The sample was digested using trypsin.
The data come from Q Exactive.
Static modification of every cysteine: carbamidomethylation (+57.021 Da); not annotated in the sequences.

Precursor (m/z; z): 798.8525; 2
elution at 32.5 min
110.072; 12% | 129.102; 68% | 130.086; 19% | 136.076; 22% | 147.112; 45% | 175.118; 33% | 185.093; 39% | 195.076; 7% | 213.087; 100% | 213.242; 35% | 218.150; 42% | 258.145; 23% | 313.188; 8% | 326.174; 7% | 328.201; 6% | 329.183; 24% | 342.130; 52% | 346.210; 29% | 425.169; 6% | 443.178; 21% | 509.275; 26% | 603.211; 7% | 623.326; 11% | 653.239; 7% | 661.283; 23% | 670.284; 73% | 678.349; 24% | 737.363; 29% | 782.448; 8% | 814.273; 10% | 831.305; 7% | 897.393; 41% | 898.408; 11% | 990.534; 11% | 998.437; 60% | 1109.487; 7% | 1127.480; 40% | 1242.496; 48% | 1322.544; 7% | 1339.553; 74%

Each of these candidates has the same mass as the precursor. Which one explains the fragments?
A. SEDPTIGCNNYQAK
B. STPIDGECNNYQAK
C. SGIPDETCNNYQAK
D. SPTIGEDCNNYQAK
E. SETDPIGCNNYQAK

SGIPDETCNNYQAK, candidate C.

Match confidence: 99%
What each peak is: 147.112: y1, 218.150: y2, 346.210: y3, 509.275: y4, 623.326: y5, 737.363: y6, 897.393: y7, 998.437: y8, 1127.480: y9, 1242.496: y10, 1339.553: y11, 670.284: y11 2+, 258.145: b3, 129.102: y1-H2O, 130.086: y1-NH3, 328.201: y3-H2O, 329.183: y3-NH3, 1109.487: y9-H2O, 1322.544: y11-NH3, 661.283: y11-H2O 2+, 185.093: internal-PD-CO, 213.087: internal-PD, 326.174: internal-IPD, 342.130: internal-PDE, 443.178: internal-PDET, 603.211: internal-PDETC, 136.076: Y immonium